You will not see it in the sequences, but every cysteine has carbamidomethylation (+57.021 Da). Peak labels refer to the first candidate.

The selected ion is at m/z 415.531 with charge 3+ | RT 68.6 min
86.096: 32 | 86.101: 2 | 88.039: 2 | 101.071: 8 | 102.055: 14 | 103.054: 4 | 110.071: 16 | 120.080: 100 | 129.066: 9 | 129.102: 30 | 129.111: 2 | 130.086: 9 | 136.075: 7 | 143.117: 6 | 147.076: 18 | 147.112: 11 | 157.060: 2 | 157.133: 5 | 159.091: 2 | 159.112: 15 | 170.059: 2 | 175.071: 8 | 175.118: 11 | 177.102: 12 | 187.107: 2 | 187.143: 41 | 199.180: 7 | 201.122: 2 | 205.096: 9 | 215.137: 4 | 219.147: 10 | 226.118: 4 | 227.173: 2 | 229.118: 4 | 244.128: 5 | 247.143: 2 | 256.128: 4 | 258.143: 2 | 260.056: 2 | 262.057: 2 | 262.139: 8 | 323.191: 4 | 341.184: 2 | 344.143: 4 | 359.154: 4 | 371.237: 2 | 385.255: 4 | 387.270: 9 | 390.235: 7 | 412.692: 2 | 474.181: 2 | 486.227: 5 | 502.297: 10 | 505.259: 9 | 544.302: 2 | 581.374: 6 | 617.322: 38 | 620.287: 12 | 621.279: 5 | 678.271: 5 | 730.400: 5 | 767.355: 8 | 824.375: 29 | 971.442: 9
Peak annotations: 88.039 imm(D), 120.080 imm(F), 129.102 y1-H2O, 130.086 y1-NH3, 147.076 a2, 147.112 y1, 157.060 b2-H2O, 175.071 b2, 177.102 int. FG-CO, 187.107 y3-NH3^2, 205.096 int. FG, 219.147 int. VF-CO, 244.128 y2-H2O, 247.143 int. VF, 256.128 b3-H2O, 262.139 y2, 359.154 int. DDK, 390.235 y3, 412.692 y7^2, 474.181 int. DDKD, 486.227 y8^2, 505.259 y4, 620.287 y5, 767.355 y6, 824.375 y7, 971.442 y8
Possible sequences:
1. SSVFGFDDKDK, high, 99%
Formula: C55H81N13O20 | Protein match: Major vault protein (MEDL_1285, A0A8S3PSE1) | Protein positions: 602-612 | Species: Mytilus edulis | Precursor neutral mass: 1243.571 Da | Residues whose order the peaks leave open: none

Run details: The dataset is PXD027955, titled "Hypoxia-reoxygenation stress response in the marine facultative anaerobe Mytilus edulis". The sample derives from Mytilus edulis. Sample conditions: material: digestive gland mitochondria; extract: phosphoprotein enrichment; treatment: normoxic control. The protease here was trypsin. MS instrument: Q Exactive.